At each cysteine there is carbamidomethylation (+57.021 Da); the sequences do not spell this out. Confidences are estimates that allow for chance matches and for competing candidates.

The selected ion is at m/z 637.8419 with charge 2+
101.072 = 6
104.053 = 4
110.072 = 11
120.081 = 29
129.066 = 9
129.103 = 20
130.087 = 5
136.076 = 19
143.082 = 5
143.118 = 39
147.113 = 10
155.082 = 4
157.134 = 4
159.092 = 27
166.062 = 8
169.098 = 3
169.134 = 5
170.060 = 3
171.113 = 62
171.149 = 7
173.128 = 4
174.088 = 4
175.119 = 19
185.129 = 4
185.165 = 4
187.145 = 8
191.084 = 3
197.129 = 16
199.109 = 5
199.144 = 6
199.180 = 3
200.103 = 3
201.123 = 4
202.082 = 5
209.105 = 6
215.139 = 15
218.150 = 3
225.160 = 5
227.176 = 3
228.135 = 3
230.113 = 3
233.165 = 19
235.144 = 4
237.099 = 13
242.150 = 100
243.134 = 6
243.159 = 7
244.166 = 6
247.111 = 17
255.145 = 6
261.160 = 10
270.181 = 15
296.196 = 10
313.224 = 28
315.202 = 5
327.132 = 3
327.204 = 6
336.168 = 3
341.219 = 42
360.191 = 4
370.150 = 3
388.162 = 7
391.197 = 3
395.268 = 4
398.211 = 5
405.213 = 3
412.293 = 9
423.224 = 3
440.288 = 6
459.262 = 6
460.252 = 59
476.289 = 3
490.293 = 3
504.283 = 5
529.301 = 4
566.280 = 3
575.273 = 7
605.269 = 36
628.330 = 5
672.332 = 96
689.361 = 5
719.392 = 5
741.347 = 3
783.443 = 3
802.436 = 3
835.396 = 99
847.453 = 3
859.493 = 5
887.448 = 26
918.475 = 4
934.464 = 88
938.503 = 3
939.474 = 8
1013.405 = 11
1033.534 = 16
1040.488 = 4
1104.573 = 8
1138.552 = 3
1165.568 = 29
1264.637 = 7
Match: GLAVVYPDTSPR (prob. 0.99)
Elemental formula: C57H91N15O18; Precursor error: +2.0 ppm; Backbone bonds with an ion: 8 of 11; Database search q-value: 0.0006; Protein match: S-formylglutathione hydrolase (SMACR_02251, A0A8S8ZJR2); Observed mass: 1273.669 Da; Order not shown by the fragments: G1-L2, T9-P11
Marked peaks: y1 at 175.119, y4 at 460.252, y5 at 575.273, y6 at 672.332, y7 at 835.396, y8 at 934.464, y9 at 1033.534, y10 at 1104.573, b2 at 171.113, b3 at 242.150, b4 at 341.219, b5 at 440.288, y2-NH3 at 255.145, a2 at 143.118, a4 at 313.224, a5 at 412.293, internal LA-CO at 157.134, internal VV-CO at 171.149, internal LA at 185.129, internal VV at 199.144, internal AVV at 270.181, internal VYP at 360.191, internal VVYP at 459.262, immonium Y at 136.076

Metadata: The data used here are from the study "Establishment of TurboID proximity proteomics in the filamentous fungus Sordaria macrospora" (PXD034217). organism=Sordaria macrospora. Experimental condition: material: mycelium; medium: Sordaria Westergaard's medium with 50 nM biotin and 40 mg/L arginine; time: 4 days growth; treatment: biotin boost 10 µM, 30 min; extract: biotin affinity purification (Strep-Tactin). Digestion of the proteins employed trypsin. Instrument of acquisition: Q Exactive HF. Fragment peaks have been charge-reduced to 1+ wherever their charge could be determined.